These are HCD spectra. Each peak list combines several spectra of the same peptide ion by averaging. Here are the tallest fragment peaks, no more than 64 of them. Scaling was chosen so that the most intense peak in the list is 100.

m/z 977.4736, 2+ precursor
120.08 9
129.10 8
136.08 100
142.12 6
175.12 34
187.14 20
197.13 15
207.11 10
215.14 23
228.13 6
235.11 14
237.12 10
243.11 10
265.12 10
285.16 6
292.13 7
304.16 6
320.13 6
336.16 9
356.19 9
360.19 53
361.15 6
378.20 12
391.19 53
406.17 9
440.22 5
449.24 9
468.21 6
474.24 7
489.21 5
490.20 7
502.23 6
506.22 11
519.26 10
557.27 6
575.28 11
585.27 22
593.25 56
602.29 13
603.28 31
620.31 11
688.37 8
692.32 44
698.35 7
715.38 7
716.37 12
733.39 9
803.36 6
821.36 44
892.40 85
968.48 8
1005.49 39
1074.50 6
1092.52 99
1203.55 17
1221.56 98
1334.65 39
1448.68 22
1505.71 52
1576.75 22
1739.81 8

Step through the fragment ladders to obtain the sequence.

The neutral mass of the precursor (m/z 977.4736, 2+) is 1952.933 Da.

y-ion ladder, read starting at the C-terminus, from H2O plus a proton (19.018):
y1 175.12: +156.10 = R
y2 304.16: +129.04 = E
y3 391.19: +87.03 = S
y4 506.22: +115.03 = D
y5 593.25: +87.03 = S
y6 692.32: +99.07 = V
y7 821.36: +129.04 = possibly E
y8 892.40: +71.04 = A
y9 1005.49: +113.09 = L/I
y10 1092.52: +87.03 = S
y11 1221.56: +129.04 = E
y12 1334.65: +113.09 = L/I
y14 1505.71: +171.06 = tentatively G + N, order unknown
y15 1576.75: +71.04 = A
y16 1739.81: +163.06 = Y
How far from the last y ion to MH+? 214.13 = tentatively L/I + T, order unknown

From the N-terminus, the b series, with one proton (1.007) as its origin:
b2 215.14: +214.13 = tentatively L/I + T, order unknown
b3 378.20: +163.06 = Y
b4 449.24: +71.04 = A
b6 620.31: +171.07 = tentatively G + N, order unknown
b7 733.39: +113.08 = L/I

Together the steps give [gap 214.13]YA[gap 171.07]LESLA[gap 129.04]VSDSER, with each open stretch written as its mass. Read L as L or I.

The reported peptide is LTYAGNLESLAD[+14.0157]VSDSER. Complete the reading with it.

LT weighs 214.132, for the gap of 214.13.
GN weighs 171.064, for the gap of 171.07.
D[+14.0157] weighs 129.043, for the gap of 129.04.
Total: 1952.933 Da calculated, 1952.933 Da from the precursor.

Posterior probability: 0.99
Annotated peaks:
175.12  y1
304.16  y2
391.19  y3
506.22  y4
593.25  y5
692.32  y6
821.36  y7
892.40  y8
1005.49  y9
1092.52  y10
1221.56  y11
1334.65  y12
1505.71  y14
1576.75  y15
1739.81  y16
215.14  b2
378.20  b3
449.24  b4
620.31  b6
733.39  b7
803.36  y7-H2O
1203.55  y11-H2O
197.13  b2-H2O
360.19  b3-H2O
602.29  b6-H2O
603.28  b6-NH3
715.38  b7-H2O
716.37  b7-NH3
187.14  a2
968.48  p-H2O^2
207.11  int(YA-CO)
228.13  int(NL)
235.11  int(YA)
237.12  int(TY-CO)
243.11  int(AGN)
265.12  int(TY)
285.16  int(GNL)
292.13  int(YAG)
336.16  int(TYA)
356.19  int(AGNL)
406.17  int(YAGN)
136.08  imm(Y)